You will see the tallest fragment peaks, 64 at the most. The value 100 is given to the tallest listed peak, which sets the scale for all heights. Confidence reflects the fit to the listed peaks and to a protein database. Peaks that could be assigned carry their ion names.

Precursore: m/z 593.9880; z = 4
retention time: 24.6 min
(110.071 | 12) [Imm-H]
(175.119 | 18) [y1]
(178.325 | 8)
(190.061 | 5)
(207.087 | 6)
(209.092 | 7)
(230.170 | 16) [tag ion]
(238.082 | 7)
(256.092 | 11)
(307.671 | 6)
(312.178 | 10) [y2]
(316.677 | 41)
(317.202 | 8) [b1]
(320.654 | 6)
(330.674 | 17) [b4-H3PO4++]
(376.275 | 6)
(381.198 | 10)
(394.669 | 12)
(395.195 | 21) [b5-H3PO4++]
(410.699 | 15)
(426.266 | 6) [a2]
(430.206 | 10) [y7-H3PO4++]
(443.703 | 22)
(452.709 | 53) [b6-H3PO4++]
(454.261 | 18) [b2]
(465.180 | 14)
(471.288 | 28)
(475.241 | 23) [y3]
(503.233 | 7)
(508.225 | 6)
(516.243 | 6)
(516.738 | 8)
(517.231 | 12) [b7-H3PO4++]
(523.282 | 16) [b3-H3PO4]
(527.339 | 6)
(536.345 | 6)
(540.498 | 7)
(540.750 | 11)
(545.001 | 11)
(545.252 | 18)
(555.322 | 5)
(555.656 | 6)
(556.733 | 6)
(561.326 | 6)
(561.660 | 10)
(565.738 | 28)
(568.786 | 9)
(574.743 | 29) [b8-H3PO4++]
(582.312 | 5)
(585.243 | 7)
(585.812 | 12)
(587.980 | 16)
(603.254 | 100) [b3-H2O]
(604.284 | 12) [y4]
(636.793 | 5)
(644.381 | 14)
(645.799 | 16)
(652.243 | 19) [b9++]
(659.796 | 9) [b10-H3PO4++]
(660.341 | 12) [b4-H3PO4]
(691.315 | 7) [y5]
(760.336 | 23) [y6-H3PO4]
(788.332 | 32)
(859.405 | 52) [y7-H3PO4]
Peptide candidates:
1. (+229.16)-SHS(+79.97)HEDEDGIVS(+79.97)SEYHR 0.90
2. (+229.16)-SHS(+79.97)HEDEDGIVSS(+79.97)EYHR 0.10
Too few site-determining ions to place the modification firmly.
Mods: a TMT 6/10/11-plex tag on the N-terminus, phosphorylation on S3 and phosphorylation on S12
Molecular formula: C89[13C]4H140N27[15N]O41P2
Precursor mass error: -3.4 ppm
Share of listed intensity explained: 52%
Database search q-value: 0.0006
From protein: Histidine rich calcium binding protein (Hrc, G5E8J6)
Protein positions: 139-155
Observed mass: 2371.923 Da

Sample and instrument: The sample derives from Mus musculus. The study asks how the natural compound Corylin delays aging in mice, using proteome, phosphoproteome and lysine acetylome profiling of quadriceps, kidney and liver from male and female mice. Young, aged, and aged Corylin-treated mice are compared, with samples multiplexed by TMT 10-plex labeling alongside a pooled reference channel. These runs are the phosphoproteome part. Conditions of this sample: strain: C57BL/6J; material: quadriceps muscle; extract: TiO2 phosphopeptide enrichment (acetyl-lysine flow-through); sex: male; mixed groups: young, aged, aged + Corylin, pooled reference. Proteolysis was carried out with trypsin. Which instrument? Orbitrap Fusion Lumos.